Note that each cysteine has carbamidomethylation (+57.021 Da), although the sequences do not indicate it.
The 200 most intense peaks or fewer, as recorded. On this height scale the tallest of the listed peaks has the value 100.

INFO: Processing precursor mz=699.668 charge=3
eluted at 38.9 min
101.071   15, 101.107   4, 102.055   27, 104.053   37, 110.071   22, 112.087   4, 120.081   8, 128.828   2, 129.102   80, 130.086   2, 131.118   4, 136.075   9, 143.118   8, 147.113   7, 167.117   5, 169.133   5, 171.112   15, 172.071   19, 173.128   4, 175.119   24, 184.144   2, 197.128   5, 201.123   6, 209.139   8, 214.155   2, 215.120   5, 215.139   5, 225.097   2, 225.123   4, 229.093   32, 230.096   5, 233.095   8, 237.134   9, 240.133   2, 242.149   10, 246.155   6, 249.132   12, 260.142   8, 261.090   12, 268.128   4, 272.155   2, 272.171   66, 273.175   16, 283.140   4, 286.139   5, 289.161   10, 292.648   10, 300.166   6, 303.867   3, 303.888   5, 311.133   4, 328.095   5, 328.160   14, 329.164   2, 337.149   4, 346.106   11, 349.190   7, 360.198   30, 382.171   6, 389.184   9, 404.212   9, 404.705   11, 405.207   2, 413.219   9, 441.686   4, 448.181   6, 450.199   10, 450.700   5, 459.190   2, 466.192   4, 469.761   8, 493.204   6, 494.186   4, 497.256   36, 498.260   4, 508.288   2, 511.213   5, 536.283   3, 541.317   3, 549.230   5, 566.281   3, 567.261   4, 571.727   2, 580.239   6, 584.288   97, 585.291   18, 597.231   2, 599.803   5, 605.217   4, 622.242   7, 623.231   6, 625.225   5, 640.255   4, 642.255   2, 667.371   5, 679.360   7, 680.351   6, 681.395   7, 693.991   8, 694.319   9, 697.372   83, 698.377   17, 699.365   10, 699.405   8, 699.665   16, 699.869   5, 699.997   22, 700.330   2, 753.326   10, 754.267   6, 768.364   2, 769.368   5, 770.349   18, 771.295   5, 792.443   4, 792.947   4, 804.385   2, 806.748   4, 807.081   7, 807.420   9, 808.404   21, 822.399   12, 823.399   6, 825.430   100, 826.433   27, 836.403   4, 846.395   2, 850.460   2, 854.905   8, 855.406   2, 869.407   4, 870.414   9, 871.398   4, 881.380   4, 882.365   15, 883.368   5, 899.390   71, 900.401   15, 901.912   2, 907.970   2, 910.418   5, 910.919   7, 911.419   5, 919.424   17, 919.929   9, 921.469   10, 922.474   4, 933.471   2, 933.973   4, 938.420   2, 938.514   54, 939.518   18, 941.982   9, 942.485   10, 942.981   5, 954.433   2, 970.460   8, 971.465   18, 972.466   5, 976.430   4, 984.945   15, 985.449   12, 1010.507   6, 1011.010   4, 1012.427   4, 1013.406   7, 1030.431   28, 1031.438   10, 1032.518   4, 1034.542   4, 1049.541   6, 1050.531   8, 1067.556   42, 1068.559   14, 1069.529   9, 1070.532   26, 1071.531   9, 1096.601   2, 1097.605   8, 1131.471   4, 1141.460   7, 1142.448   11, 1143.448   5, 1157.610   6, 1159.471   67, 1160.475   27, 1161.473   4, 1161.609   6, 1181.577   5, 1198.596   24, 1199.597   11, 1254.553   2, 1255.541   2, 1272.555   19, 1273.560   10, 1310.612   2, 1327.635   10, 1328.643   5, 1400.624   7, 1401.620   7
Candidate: KMEGD(-h2o)LNEMEIQLSHANR
Confidence: probable
PTMs: dehydration on D5 | Calculated monoisotopic mass: 2095.9779 Da | Explained intensity: 66% | Bond coverage: 14 of 17 | Observed mass: 2095.982 Da | Residues whose order the peaks leave open: G4-N7
Peak assignments:
y1: 175.12
y2: 289.16
y3: 360.20
y4: 497.26
y4^2: 249.13
y5: 584.29
y5^2: 292.65
y6: 697.37
y6^2: 349.19
y7: 825.43
y7^2: 413.22
y8: 938.51
y8^2: 469.76
y9: 1067.56
y10: 1198.60
y10^2: 599.80
y11: 1327.64
y15^2: 854.91
y16^2: 919.42
y17^2: 984.95
b2: 260.14
b3: 389.18
b7: 770.35
b8: 899.39
b8^2: 450.20
b9: 1030.43
b10: 1159.47
b10^2: 580.24
b11: 1272.56
b12: 1400.62
y5-H2O: 566.28
y5-NH3: 567.26
y6-H2O: 679.36
y6-NH3: 680.35
y7-NH3: 808.40
y7-H2O^2: 404.21
y7-NH3^2: 404.71
y9-H2O: 1049.54
y9-NH3: 1050.53
y10-NH3: 1181.58
y11-NH3: 1310.61
y13-NH3^2: 769.37
y15-NH3^2: 846.40
y16-H2O^2: 910.42
y16-NH3^2: 910.92
y17-NH3^2: 976.43
b7-NH3: 753.33
b8-H2O: 881.38
b8-NH3: 882.37
b8-NH3^2: 441.69
b9-H2O: 1012.43
b9-NH3: 1013.41
b10-H2O: 1141.46
b10-NH3: 1142.45
b10-NH3^2: 571.73
b11-H2O: 1254.55
b11-NH3: 1255.54
a1: 101.11
a8: 871.40
a10: 1131.47
parent-NH3^3: 693.99
parent^3: 699.67
int LS-CO: 173.13
int LS: 201.12
int IQ-CO: 214.16
int SH: 225.10
int ME-CO: 233.10
int IQ: 242.15
int ME: 261.09
int GD(-h2o)L: 268.13
int GD(-h2o)LN: 382.17
imm Q: 101.07
imm E: 102.06
imm M: 104.05
imm H: 110.07
imm R-NH3: 112.09
y7-NH3^2 13C: 405.21
b8^2 13C: 450.70
y4 13C: 498.26
y5 13C: 585.29
parent-NH3^3 13C: 694.32
y6 13C: 698.38
parent^3 13C: 700.00
parent^3 13C2: 700.33
y7 13C: 826.43
y15^2 13C: 855.41
b8-NH3 13C: 883.37
b8 13C: 900.40
y16-NH3^2 13C: 911.42
y16^2 13C: 919.93
y8 13C: 939.52
y17^2 13C: 985.45
b9 13C: 1031.44
y9 13C: 1068.56
b10-NH3 13C: 1143.45
b10 13C: 1160.48
b10 13C2: 1161.47
y10 13C: 1199.60
b11 13C: 1273.56
y11 13C: 1328.64
b12 13C: 1401.62

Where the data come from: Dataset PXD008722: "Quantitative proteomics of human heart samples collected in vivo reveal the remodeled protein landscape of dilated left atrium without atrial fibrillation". The sample is from Homo sapiens. The sample: material: right atrium biopsy; clinical group: mitral valve regurgitation; fraction: 3. For digestion, trypsin was used. Run on Q Exactive, fragmented with HCD.